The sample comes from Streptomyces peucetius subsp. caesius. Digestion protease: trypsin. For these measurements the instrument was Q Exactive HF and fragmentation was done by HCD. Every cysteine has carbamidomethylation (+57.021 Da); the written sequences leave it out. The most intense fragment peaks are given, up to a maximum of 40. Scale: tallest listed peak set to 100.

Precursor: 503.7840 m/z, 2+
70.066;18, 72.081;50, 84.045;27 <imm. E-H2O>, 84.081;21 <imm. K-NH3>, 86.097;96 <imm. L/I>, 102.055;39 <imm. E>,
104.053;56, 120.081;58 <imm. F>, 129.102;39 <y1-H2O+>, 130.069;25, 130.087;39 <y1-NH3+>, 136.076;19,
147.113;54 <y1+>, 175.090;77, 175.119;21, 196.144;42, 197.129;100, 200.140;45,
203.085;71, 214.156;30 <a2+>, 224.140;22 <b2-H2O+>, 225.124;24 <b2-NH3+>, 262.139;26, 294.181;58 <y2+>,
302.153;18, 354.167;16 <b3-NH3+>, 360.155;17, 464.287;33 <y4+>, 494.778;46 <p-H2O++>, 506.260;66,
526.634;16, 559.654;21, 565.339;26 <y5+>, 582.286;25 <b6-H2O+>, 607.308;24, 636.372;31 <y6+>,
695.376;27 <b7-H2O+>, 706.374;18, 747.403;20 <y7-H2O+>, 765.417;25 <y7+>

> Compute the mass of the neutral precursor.
1005.553 Da, where the mass equals 2 times (m/z − 1.00728).

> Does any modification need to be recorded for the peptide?
No, there is none to report.

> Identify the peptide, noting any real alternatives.
1) QLEATGLFK (prob. 99%)
Further peaks fit a co-eluting peptide: MAVVTPFDK, 2+, precursor 504.27. Ions: b2+ (203.085) | y2+ (262.139) | b3+ (302.153) | y4+ (506.260) | y5+ (607.308) | y6+ (706.374)